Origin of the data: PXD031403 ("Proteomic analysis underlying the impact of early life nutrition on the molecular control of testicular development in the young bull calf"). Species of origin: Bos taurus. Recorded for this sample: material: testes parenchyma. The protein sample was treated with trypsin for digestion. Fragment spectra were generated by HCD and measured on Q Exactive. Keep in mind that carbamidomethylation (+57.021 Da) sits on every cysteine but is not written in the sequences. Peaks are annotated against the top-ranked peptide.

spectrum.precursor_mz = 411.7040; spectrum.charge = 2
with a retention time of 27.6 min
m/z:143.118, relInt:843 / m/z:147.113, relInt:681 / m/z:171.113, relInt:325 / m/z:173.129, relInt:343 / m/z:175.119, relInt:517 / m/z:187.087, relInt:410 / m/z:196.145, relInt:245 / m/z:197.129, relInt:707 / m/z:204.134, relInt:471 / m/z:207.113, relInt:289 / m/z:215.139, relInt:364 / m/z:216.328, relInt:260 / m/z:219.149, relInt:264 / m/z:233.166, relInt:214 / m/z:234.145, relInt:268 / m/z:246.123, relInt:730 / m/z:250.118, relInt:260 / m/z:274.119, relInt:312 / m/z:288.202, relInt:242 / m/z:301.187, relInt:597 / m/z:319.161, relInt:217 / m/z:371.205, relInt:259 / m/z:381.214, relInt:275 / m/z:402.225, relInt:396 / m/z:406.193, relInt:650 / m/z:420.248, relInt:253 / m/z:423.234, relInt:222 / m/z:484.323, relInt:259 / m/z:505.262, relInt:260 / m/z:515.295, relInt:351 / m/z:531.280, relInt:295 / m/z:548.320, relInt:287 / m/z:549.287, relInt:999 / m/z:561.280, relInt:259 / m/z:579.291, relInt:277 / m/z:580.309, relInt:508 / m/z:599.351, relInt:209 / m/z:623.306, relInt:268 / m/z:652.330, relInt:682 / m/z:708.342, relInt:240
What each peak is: 147.113 y1; 246.123 a2; 274.119 b2; 420.248 y4; 531.280 y5-H2O; 549.287 y5
Suggested sequence: SWESSVK, 0.95
PTMs: none
Formula: C36H55N9O13
Theoretical neutral mass: 821.3919 Da
Precursor mass error: +1.8 ppm
Explained intensity: 21%
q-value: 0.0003
Taxon: Bos taurus
Precursor neutral mass: 821.393 Da
Order not fixed by the main ion series: S1-W2, S4-V6